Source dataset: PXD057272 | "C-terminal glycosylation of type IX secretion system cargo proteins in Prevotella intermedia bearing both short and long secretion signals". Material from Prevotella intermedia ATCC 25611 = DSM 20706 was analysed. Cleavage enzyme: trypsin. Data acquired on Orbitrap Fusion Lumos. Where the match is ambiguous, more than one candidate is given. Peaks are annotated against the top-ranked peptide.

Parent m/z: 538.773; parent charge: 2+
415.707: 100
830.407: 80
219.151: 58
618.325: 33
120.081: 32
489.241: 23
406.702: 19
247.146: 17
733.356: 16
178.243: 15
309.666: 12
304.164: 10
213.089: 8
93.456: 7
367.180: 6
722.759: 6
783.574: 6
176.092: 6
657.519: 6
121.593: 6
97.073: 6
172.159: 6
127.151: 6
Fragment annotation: 120.081 (immonium F), 213.089 (internal PD), 219.151 (a_2), 247.146 (b_2), 304.164 (y_2), 309.666 (y_5^2+), 367.180 (y_6^2+), 406.702 (y_7-18^2+), 415.707 (y_7^2+), 489.241 (y_8^2+), 618.325 (y_5), 733.356 (y_6), 830.407 (y_7)
Top candidate: VFPDGKEER
Certainty: 99%
Other candidates: none
Modified residues: none
Chemical formula: C47H73N13O16
Intensity explained: 86%
Cleavages seen: 5 of 8
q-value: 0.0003
Neutral mass: 1075.531 Da
Stretches of unproven order: G5-E7, E8-R9